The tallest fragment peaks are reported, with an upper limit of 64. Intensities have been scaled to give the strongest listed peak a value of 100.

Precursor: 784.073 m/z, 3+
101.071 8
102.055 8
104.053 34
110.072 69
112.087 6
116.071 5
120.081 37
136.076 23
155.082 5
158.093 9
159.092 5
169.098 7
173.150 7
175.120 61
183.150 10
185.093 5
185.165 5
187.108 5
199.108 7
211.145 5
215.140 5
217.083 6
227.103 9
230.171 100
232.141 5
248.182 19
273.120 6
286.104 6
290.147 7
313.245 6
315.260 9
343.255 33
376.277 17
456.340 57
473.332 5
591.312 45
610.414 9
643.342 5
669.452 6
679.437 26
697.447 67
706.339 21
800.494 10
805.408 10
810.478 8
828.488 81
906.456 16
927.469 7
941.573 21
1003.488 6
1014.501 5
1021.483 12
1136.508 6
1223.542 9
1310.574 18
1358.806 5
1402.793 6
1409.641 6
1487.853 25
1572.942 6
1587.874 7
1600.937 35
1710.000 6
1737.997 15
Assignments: y(1) at 175.12, y(2) at 290.15, y(5) at 591.31, y(6) at 706.34, y(7) at 805.41, y(8) at 906.46, y(9) at 1021.48, y(10) at 1136.51, y(11) at 1223.54, y(12) at 1310.57, y(13) at 1409.64, b(1) at 343.26, b(2) at 456.34, b(4) at 610.41, b(5) at 697.45, b(6) at 828.49, b(7) at 941.57, y(1)-NH3 at 158.09, y(2)-NH3 at 273.12, b(5)-H2O at 679.44, b(6)-H2O at 810.48, a(1) at 315.26, a(5) at 669.45, a(6) at 800.49, internal PG at 155.08, internal VS-H2O at 169.10, internal LP-CO at 183.15, internal VS at 187.11, internal LP at 211.15, internal TI at 215.14, internal DT at 217.08, M immonium at 104.05, R-NH3 immonium at 112.09, tag ion at 230.17
Leading candidate: [+229.1629]-ILPGSMIVSSDDTVDSTIDR, confident
Calculated mass: 2349.1936 Da; Explained intensity: 66%; Backbone bonds with an ion: 16 of 19; Protein: Lariat debranching enzyme (DBR1, Q9UK59); Neutral mass: 2349.197 Da; Order not fixed by the main ion series: P3-G4, S16-I18

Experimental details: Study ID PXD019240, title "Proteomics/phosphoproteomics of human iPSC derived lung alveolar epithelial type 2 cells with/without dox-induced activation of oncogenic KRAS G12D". In terms of species, the sample is from Homo sapiens. Sample conditions: strain: iPSC line with NKX2-1 GFP and SFTPC tdTomato reporters; material: iPSC-derived alveolar epithelial type 2 cells; genotype: doxycycline-inducible KRAS G12D in AAVS1; extract: whole proteome; tmt mix: doxycycline vs vehicle. The digest was prepared with trypsin. Instrument: Q Exactive HF-X. Note that fragments of known charge are reported as if singly charged.